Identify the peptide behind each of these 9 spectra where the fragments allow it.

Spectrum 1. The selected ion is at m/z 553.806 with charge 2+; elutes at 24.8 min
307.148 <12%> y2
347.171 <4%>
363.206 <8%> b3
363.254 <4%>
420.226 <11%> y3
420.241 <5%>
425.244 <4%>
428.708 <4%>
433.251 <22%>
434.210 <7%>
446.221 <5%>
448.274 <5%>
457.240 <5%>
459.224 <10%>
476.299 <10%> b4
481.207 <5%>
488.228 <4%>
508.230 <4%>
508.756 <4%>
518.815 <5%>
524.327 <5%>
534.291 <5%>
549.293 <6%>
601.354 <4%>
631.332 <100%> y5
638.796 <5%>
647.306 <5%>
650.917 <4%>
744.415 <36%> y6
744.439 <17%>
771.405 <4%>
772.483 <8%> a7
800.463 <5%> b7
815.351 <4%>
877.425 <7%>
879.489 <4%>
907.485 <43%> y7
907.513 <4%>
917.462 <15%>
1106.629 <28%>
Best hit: AKYLPNIC(cam)K
Confidence in the match: firm, 99%
Mods: carbamidomethylation on C8
Theoretical neutral mass: 1105.5954 Da
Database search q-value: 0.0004

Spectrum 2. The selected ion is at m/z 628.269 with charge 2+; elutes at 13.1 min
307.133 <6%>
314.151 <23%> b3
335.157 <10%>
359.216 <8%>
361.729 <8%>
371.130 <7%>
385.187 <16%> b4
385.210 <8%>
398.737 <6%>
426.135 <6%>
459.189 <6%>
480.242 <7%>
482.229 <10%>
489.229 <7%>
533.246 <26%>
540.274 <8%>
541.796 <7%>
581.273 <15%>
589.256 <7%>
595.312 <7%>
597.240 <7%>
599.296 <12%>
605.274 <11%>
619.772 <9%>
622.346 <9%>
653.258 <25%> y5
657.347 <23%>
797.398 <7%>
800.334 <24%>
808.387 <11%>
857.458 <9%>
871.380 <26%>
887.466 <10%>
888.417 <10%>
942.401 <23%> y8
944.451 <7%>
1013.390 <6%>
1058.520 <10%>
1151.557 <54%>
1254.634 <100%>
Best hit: (cam)-AGQAAFGNM(ox)C(cam)R
Confidence in the match: tentative, 40%

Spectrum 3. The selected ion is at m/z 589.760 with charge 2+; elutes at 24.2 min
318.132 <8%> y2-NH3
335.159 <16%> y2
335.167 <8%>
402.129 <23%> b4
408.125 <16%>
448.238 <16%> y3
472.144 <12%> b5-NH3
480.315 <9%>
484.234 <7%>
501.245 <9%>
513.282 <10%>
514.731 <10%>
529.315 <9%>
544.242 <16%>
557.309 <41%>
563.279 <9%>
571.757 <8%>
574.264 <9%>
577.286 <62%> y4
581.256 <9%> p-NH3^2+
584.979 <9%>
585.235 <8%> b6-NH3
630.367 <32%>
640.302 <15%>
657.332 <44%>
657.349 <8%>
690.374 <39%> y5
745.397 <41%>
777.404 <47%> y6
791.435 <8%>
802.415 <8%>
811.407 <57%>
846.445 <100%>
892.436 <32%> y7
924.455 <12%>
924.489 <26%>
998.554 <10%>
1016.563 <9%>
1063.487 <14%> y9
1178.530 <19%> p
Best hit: N(deam)GNDSLEIC(cam)R
Confidence in the match: good, 95%
Mods: deamidation on N1 and carbamidomethylation on C9
Theoretical neutral mass: 1177.5034 Da
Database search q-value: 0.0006

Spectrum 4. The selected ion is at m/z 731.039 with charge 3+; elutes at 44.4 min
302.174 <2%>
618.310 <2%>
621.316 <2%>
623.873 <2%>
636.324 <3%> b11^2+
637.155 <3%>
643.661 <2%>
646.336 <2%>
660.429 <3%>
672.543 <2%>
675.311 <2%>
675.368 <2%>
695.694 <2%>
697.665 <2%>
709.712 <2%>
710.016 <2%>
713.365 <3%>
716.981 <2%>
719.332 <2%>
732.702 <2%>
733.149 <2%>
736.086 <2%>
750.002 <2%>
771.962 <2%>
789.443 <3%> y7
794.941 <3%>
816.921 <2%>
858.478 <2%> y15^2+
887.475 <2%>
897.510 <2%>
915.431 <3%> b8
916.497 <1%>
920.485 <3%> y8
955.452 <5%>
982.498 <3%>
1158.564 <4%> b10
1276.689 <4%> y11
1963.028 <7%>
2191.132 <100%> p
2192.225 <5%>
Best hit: IDC(cam)SKPVDDKIMEIASLEK
Confidence in the match: good, 90%
Mods: carbamidomethylation on C3
Theoretical neutral mass: 2190.0912 Da
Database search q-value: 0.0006

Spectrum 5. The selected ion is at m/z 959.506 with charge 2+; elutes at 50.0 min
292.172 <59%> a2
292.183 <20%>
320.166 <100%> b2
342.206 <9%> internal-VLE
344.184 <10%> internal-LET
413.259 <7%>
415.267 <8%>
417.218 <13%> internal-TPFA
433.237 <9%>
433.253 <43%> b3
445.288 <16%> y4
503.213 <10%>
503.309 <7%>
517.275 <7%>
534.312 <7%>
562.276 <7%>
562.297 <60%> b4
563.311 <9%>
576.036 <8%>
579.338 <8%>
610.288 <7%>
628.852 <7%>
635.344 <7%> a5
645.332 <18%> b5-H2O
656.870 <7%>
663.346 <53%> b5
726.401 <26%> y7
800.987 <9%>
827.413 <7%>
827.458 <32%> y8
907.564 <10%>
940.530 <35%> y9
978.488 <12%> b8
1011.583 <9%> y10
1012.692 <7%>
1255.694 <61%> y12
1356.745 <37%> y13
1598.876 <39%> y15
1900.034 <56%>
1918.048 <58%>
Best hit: (cam)-YVLETPFALTGSHNLAK
Confidence in the match: tentative, 40%

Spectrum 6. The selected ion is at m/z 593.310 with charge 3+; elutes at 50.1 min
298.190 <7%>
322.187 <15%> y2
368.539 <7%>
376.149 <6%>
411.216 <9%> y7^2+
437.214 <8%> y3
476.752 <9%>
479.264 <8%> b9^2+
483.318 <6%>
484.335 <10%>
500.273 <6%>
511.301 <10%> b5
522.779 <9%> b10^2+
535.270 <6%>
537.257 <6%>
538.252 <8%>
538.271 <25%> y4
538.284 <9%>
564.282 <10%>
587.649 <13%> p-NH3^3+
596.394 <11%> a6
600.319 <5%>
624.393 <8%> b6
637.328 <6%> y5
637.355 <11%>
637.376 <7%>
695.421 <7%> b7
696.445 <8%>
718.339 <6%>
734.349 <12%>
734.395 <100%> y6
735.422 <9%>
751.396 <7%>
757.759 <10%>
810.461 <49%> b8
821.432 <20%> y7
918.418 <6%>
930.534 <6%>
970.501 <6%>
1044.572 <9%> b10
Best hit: SGRPIIADFSPVTDFR
Confidence in the match: firm, 99%
Mods: none
Theoretical neutral mass: 1776.9159 Da
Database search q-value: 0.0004

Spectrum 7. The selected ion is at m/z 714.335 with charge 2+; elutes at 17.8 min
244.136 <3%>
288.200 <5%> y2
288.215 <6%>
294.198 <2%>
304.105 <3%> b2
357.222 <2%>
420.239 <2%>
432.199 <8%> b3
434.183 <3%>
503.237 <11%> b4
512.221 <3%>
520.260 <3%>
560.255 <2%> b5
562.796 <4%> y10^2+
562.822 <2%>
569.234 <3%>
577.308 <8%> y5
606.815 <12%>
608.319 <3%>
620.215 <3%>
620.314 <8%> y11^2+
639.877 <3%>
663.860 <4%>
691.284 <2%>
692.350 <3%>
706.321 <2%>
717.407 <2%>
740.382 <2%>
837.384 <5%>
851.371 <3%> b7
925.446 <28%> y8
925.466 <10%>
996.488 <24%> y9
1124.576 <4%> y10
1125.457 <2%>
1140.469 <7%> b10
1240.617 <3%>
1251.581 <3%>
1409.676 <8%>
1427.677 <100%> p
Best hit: (cam)-MDKAGQYSSDLR
Confidence in the match: tentative, 60%
Lower-ranked matches: M(cam)DKAGQYSSDLR (speculative, 10%)

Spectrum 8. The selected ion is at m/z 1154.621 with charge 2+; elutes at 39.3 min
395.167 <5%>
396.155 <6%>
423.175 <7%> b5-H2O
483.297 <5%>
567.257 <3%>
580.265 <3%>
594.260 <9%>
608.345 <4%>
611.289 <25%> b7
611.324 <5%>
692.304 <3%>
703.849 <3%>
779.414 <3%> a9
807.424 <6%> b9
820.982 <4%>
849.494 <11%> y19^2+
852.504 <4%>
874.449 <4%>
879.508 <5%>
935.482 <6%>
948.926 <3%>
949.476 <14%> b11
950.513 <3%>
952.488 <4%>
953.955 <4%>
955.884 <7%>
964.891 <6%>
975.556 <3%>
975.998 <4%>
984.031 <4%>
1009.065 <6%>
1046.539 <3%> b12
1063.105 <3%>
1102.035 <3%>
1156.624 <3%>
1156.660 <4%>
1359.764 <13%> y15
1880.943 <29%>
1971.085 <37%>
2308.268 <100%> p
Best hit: (cam)-GPGGDVAPVAAPAPAATPAPTAAVPK
Confidence in the match: speculative, 35%

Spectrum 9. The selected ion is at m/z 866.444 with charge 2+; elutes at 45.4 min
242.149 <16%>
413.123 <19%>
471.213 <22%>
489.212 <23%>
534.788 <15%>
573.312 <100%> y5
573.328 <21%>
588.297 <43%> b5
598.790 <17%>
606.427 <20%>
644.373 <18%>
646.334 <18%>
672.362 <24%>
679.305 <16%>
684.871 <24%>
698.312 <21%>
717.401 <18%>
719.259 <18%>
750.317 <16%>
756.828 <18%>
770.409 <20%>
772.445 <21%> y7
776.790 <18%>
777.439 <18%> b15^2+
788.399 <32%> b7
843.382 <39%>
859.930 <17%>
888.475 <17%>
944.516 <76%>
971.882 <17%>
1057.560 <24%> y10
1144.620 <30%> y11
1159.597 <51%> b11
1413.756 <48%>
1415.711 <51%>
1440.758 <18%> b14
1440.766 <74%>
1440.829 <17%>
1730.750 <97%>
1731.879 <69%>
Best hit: SVIQC(cam)SIGDKAPIALC(cam)
Confidence in the match: good, 85%
Mods: carbamidomethylation on C5 and carbamidomethylation on C16
Theoretical neutral mass: 1730.8695 Da
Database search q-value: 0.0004

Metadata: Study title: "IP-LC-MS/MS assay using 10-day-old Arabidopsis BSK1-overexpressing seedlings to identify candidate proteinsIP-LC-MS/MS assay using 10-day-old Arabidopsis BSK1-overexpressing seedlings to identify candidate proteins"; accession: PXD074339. Species sampled: Arabidopsis thaliana. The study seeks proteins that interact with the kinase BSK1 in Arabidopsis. Seedling proteins extracted in sucrose/Tris buffer, anti-GFP magnetic bead immunoprecipitation, DTT reduction, iodoacetamide alkylation, trypsin digestion; Easy-nLC 1200 coupled to timsTOF Pro LC-MS/MS. The sample: material: seedlings; time: 10 days; extract: anti-GFP immunoprecipitation. Proteins were proteolysed with trypsin. The fragmentation method was CID, and the measurements were made on timsTOF Pro.